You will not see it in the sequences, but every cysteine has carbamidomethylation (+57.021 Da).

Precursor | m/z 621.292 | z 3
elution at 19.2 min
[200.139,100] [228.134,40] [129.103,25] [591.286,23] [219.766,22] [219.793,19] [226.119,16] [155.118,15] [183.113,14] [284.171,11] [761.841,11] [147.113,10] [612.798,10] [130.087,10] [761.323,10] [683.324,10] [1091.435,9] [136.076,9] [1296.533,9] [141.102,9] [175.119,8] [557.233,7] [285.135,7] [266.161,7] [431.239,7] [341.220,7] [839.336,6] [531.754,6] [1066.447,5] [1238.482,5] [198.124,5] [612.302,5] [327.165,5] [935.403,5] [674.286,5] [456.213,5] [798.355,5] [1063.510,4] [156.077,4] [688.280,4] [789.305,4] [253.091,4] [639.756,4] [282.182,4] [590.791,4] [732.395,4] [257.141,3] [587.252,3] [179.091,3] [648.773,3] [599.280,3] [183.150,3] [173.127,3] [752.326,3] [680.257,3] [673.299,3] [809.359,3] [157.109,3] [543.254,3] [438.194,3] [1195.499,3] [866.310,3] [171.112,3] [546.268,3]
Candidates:
1) NIIPQTEMHDHDFHK (confident)
PTMs: none | Calculated mass: 1860.8577 Da | Explained intensity: 56% | Cleavages seen: 12 of 14 | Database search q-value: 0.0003 | Protein match: Acyl-CoA synthetase (PF3D7_1238800, Q8I535) | Organism: Plasmodium falciparum | Observed mass: 1860.854 Da
What each peak is:
| m/z | ion |
|---|---|
| 147.113 | y1 |
| 284.171 | y2 |
| 431.239 | y3 |
| 546.268 | y4 |
| 683.324 | y5 |
| 798.355 | y6 |
| 935.403 | y7 |
| 1066.447 | y8 |
| 1195.499 | y9 |
| 1296.533 | y10 |
| 648.773 | y10++ |
| 761.323 | y12++ |
| 228.134 | b2 |
| 341.220 | b3 |
| 129.103 | y1-H2O |
| 130.087 | y1-NH3 |
| 266.161 | y2-H2O |
| 752.326 | y12-H2O++ |
| 809.359 | y13-NH3++ |
| 200.139 | a2 |
| 198.124 | PQ-CO internal |
| 226.119 | PQ internal |
| 253.091 | HD internal |
| 257.141 | FH-CO internal |
| 285.135 | FH internal |
| 327.165 | PQT internal |
| 587.252 | PQTEM internal |

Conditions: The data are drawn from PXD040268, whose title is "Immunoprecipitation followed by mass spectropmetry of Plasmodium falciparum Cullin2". Sample origin: Plasmodium falciparum 3D7. Experimental condition: material: asexual blood-stage parasites (saponin-isolated); genotype: PfCullin-2-cDDHA knock-in (HA-tagged); treatment: bait PfCullin-2-HA; extract: anti-HA immunoprecipitate. Enzyme: trypsin. Data were collected with HCD fragmentation on Q Exactive HF.